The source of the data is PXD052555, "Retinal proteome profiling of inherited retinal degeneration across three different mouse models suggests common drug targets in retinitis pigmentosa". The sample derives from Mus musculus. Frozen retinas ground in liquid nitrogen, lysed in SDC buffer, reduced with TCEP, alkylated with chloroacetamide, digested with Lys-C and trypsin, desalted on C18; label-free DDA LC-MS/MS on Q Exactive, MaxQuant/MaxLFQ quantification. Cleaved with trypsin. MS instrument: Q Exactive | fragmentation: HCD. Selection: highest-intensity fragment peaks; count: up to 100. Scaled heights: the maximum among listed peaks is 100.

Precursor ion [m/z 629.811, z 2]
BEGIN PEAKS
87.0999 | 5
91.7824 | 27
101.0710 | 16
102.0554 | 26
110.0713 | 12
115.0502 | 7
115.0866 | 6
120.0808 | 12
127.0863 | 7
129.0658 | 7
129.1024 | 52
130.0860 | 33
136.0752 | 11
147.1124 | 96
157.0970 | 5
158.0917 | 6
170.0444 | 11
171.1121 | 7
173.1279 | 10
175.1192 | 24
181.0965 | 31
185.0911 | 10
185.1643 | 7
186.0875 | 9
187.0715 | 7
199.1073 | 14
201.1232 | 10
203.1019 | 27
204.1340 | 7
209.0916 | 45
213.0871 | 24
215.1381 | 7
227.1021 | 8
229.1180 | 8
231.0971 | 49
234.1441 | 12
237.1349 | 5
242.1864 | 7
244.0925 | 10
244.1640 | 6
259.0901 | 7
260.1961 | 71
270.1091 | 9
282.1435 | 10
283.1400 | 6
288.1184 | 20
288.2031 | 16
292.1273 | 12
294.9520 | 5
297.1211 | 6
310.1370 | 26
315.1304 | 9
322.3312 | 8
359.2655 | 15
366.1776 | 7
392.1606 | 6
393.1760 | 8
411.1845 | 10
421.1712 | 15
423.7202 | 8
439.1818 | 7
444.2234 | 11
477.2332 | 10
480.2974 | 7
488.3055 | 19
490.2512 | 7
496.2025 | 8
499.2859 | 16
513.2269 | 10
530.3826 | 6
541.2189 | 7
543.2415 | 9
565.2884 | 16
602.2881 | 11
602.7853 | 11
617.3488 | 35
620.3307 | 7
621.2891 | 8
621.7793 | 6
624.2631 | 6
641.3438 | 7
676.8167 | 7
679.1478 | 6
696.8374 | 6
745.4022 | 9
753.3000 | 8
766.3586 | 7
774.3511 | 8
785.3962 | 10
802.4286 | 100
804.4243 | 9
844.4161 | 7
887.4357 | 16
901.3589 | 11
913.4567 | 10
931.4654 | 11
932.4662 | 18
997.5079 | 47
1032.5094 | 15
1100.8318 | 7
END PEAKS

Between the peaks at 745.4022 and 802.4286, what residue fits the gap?
Spacing 57.0264 -> glycine (G), residue mass 57.0215.

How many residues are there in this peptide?
The peptide has 11 residues.

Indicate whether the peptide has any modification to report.
None to report.

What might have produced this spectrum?
  EPTEGQEEVLK	almost certain, 99%

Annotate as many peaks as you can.
m/z 802.43: y7+
m/z 147.11: y1+
m/z 260.20: y2+
m/z 129.10: y1-H2O+
m/z 209.09: b2-H2O+
m/z 617.35: y5+
m/z 130.09: y1-NH3+
m/z 310.14: b3-H2O+
m/z 102.06: a1+
m/z 288.12: int(TEG)
m/z 488.31: y4+
m/z 101.07: immonium Q
m/z 565.29: y10++
m/z 1032.51: y9+
m/z 359.27: y3+
m/z 199.11: a2+
m/z 931.47: y8+
m/z 785.40: y7-NH3+
m/z 913.46: y8-H2O+
m/z 513.23: int(PTEGQ)
m/z 745.40: y6+
m/z 315.13: int(EGQ)
m/z 270.11: int(TEG-H2O)
m/z 496.20: b5-H2O+
m/z 753.30: b7-H2O+
m/z 227.10: b2+
m/z 242.19: y2-H2O+
m/z 439.18: b4-H2O+
m/z 624.26: b6-H2O+
m/z 297.12: int(EGQ-H2O)

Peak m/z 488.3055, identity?
At m/z 488.3055 the ion is y4+, which denotes the last 4 residues (EVLK), charge 1+.

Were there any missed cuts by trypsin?
Missed sites: 0.

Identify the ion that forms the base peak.
The ion y7+ accounts for m/z 802.4286: the last 7 residues (GQEEVLK), charge 1+.

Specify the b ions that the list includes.
b2.